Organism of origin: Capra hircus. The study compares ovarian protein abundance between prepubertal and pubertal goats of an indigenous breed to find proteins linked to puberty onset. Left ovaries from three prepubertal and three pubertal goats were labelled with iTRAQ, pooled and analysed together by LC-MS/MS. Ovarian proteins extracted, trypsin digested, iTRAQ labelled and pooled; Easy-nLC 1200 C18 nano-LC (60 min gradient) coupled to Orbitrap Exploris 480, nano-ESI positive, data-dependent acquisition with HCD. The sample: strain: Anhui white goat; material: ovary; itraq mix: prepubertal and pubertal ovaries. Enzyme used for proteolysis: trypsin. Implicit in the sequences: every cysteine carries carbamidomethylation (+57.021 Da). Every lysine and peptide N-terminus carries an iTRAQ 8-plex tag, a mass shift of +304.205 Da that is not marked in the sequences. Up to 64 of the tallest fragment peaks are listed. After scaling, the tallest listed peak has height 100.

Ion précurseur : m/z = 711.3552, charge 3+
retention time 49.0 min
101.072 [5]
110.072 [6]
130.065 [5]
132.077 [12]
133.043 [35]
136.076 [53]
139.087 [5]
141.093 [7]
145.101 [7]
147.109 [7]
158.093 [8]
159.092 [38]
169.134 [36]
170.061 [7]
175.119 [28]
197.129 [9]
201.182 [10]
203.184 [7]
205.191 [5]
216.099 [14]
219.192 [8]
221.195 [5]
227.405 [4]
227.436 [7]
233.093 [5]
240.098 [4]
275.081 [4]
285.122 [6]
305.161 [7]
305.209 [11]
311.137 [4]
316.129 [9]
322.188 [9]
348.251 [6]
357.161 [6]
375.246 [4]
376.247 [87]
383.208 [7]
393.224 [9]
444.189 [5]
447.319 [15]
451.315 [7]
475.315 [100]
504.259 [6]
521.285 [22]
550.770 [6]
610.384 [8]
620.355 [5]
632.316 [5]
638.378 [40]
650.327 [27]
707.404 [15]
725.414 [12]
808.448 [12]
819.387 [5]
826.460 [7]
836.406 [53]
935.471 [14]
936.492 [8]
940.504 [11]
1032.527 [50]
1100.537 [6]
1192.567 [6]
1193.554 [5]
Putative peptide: AVYSTNCPVWEQAFR, probability 99%
Modified residues: only the fixed ones
Error: -1.2 ppm
Backbone bonds with an ion: 14 of 14
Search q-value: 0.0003
Observed mass: 2131.044 Da
Residues the ladder does not order: none
Fragment annotation: 101.072 (imm Q), 133.043 (imm C(cam)), 136.076 (imm Y), 158.093 (y1-NH3), 159.092 (imm W), 169.134 (int PV-CO), 175.119 (y1), 197.129 (int PV), 216.099 (int TN), 275.081 (int NC), 305.161 (y2-NH3), 316.129 (int WE), 322.188 (y2), 348.251 (a1), 357.161 (int CPV), 376.247 (b1), 383.208 (int PVW), 393.224 (y3), 444.189 (int WEQ), 447.319 (a2), 475.315 (b2), 504.259 (y4-NH3), 521.285 (y4), 610.384 (a3), 632.316 (y5-H2O), 638.378 (b3), 650.327 (y5), 707.404 (b4-H2O), 725.414 (b4), 808.448 (b5-H2O), 819.387 (y6-NH3), 826.460 (b5), 836.406 (y6), 935.471 (y7), 940.504 (b6), 1032.527 (y8), 1100.537 (b7), 1192.567 (y9)